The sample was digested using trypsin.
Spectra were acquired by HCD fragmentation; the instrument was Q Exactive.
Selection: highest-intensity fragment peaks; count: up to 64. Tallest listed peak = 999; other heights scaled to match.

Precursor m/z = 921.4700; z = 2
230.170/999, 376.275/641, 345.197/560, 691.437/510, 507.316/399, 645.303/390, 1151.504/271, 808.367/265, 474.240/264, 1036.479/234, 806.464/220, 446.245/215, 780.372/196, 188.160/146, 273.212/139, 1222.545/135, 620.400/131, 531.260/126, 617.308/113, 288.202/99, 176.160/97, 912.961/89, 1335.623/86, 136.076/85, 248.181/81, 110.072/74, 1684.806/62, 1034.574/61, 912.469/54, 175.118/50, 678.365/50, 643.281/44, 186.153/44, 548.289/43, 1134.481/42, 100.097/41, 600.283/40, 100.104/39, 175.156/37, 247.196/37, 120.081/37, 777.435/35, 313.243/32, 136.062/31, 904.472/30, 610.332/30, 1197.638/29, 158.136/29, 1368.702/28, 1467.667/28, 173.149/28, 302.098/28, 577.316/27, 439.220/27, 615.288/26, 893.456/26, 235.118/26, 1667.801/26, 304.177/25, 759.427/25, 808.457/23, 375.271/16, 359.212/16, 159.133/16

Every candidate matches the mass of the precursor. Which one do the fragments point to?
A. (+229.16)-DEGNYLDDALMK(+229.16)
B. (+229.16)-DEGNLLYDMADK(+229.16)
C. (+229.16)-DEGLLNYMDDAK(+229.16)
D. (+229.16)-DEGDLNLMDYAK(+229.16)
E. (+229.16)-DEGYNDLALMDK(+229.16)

It's A: (+229.16)-DEGNYLDDALMK(+229.16).

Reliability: almost certain, 99%
Annotation: imm Y 136.076 | tag ion 230.170 | int(DDA) 302.098 | b1+ 345.197 | y1+ 376.275 | a2+ 446.245 | b2+ 474.240 | y2+ 507.316 | b3+ 531.260 | a4+ 617.308 | y3+ 620.400 | b4+ 645.303 | y4+ 691.437 | a5+ 780.372 | y5+ 806.464 | b5+ 808.367 | y6-NH3+ 904.472 | parent-H2O++ 912.469 | parent-NH3++ 912.961 | y7+ 1034.574 | b7+ 1036.479 | b8-NH3+ 1134.481 | b8+ 1151.504 | y8+ 1197.638 | b9+ 1222.545 | b10+ 1335.623 | y10+ 1368.702